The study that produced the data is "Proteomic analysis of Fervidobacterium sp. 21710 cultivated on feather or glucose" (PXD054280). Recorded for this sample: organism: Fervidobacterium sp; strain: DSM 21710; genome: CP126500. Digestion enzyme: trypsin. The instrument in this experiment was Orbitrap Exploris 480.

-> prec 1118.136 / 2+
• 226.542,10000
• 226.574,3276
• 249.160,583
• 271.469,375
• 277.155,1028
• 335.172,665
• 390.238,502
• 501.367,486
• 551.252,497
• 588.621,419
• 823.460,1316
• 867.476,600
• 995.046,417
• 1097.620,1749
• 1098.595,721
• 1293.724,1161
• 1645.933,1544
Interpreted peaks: 1097.620 y10 | 1645.933 y16 | 823.460 y16^2 | 277.155 b2 +YL | 390.238 b3 +L | 249.160 a2
Suggested sequence: YLLLSPGPTPVPQEILLEGAK - 90%
Molecular formula: C105H171N23O30
Order taken from the database: Y1-L2, L4-S5, P6-V11, P12-K21